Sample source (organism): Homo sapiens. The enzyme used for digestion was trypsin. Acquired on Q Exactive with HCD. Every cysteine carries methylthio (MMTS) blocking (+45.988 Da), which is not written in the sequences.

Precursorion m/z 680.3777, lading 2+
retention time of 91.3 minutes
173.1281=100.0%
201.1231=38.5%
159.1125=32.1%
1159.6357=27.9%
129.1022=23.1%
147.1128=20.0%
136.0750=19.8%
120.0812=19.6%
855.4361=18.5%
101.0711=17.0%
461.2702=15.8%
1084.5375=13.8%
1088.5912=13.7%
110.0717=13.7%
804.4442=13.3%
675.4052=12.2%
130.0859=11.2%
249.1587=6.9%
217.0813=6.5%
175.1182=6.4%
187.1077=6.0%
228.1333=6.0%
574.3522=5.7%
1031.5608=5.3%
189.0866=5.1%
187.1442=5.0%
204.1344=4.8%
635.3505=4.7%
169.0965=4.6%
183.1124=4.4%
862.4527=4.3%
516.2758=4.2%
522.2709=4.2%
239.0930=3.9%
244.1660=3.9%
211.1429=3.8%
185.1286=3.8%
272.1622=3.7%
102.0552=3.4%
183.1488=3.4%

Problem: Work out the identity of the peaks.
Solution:
- y1, 147.11
- y4, 461.27
- y5, 574.35
- y6, 675.41
- y7, 804.44
- y10, 1031.56
- y11, 1088.59
- y12, 1159.64
- b2, 201.12
- b3, 272.16
- y1-H2O, 129.10
- y1-NH3, 130.09
- b2-H2O, 183.11
- a2, 173.13
- a3, 244.17
- int NL, 228.13
- imm(E), 102.06

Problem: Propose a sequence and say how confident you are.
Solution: TVAGGGLETISNLK, secure

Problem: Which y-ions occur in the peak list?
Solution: y1, y4, y5, y6, y7, y10, y11 and y12.

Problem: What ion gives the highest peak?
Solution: m/z 173.1281 is due to a2, that is, the first 2 residues (TV), charge 1+, minus CO.

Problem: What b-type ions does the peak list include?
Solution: b2 and b3.

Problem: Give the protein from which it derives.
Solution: Cytoplasmic dynein 2 heavy chain 1 (DYNC2H1, Q8NCM8), residues 999 to 1012.